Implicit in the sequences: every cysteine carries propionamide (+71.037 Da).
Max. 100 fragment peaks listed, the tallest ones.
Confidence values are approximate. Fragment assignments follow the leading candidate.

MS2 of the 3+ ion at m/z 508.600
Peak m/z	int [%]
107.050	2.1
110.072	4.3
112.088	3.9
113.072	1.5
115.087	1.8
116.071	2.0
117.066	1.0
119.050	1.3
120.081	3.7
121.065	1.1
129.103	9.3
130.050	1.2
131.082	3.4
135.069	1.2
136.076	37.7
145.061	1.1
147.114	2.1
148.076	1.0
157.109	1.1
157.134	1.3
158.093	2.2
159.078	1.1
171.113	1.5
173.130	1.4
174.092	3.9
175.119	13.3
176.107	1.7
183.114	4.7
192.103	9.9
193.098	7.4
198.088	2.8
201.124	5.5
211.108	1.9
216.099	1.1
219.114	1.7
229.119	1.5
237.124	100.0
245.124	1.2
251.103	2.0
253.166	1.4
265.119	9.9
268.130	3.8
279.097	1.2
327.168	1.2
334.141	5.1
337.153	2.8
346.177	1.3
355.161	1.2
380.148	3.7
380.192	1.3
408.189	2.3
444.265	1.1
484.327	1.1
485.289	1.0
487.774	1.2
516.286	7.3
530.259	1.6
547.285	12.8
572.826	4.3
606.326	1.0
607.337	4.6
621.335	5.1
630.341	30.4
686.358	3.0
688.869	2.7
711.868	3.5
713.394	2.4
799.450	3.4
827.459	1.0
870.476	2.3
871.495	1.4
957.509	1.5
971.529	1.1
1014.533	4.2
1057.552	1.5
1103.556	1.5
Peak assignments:
- y1, 175.119
- y5, 547.285
- y9^2+, 487.774
- y10^2+, 516.286
- y11^2+, 572.826
- y12^2+, 630.341
- y13^2+, 711.868
- b2, 265.119
- b3, 380.148
- y1-H2O, 157.109
- y1-NH3, 158.093
- y2-NH3, 245.124
- y3-NH3, 346.177
- y5-NH3, 530.259
- y6-NH3, 686.358
- y7-NH3, 799.450
- y8-NH3, 870.476
- y9-NH3, 957.509
- y10-NH3, 1014.533
- y12-H2O^2+, 621.335
- a2, 237.124
- GS-CO internal, 117.066
- SA-CO internal, 131.082
- GS internal, 145.061
- SA internal, 159.078
- LG internal, 171.113
- GSA-H2O internal, 198.088
- S[+27.9949]L-CO internal, 201.124
- S[+27.9949]L-H2O internal, 211.108
- GSA internal, 216.099
- S[+27.9949]L internal, 229.119
- YS[+27.9949]-CO internal, 251.103
- YS[+27.9949] internal, 279.097
- immonium R-NH3, 112.088
- immonium Y, 136.076
Possible peptides:
1) TYS[+27.9949]LGSALRPSTSR, 0.90
Mods: formylation on S3 | Elemental formula: C64H106N20O23 | Matched intensity: 73% | Cleavages seen: 7 of 13 | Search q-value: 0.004 | Protein match: Vimentin (VIM, P08670) | Organism: Homo sapiens | Residues the ladder does not order: S6-R9, P10-S13

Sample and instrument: Sample origin: Homo sapiens. Serum-starved human primary hepatic stellate cells treated with 20 ng/ml His-tagged recombinant TSG-6 or PBS; lysates immunoprecipitated with anti-His, protein A/G beads, SDS-PAGE; nanoLC C18 reversed-phase, Orbitrap Exploris 240 data-dependent MS/MS. Conditions of this sample: material: primary hepatic stellate cells; treatment: vehicle (PBS); time: 2 h; extract: anti-His tag co-immunoprecipitation. Enzyme: trypsin. Fragment ions were generated by HCD.